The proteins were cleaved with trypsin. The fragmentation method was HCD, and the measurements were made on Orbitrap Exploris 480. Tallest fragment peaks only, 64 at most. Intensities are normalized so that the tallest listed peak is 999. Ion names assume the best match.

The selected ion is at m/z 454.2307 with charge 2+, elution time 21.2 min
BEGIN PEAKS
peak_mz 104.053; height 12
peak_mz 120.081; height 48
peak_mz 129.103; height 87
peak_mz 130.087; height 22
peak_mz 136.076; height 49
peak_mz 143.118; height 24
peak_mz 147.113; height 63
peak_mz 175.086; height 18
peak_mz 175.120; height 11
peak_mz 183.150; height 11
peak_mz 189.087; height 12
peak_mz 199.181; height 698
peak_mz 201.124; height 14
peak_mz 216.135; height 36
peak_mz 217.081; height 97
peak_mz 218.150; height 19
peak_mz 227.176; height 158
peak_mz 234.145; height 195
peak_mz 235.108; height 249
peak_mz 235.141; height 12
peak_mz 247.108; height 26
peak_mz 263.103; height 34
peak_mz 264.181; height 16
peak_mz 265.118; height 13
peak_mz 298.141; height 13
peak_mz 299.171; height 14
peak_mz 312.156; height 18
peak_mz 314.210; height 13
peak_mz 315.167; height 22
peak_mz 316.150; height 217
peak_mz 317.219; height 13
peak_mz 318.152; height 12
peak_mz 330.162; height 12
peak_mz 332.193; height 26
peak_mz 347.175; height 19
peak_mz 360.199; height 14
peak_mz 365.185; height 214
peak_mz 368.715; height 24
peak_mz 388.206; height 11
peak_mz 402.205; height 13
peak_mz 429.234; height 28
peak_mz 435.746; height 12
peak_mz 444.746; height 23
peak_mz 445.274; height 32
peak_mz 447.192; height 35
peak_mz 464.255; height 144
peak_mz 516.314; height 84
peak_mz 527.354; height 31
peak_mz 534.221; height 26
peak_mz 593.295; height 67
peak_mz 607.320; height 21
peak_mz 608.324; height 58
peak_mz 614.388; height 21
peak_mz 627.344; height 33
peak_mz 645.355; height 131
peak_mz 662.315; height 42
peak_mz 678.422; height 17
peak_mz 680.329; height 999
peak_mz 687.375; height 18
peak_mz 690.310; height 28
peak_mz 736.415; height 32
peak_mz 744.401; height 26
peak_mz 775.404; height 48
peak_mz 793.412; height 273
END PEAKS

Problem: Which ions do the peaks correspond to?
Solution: 120.08 is imm F | 129.10 is y1-H2O | 130.09 is y1-NH3 | 147.11 is y1 | 201.12 is y2-NH3 | 218.15 is y2 | 235.11 is a2 | 263.10 is b2 | 315.17 is y3-NH3 | 332.19 is y3 | 388.21 is y7-NH3(2+) | 445.27 is y4 | 516.31 is y5 | 627.34 is y6-H2O | 645.36 is y6 | 662.32 is a6 | 690.31 is b6 | 775.40 is y7-NH3

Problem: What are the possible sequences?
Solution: DFEALNAK
Assignment confidence: 0.99
Other candidates: n/a
Likely also present: LLSEVMSK, 2+, precursor 453.75. Ions: 227.18 is b2 | 234.15 is y2 | 314.21 is b3 | 365.19 is y3 | 464.26 is y4 | 593.30 is y5 | 680.33 is y6 | 793.41 is y7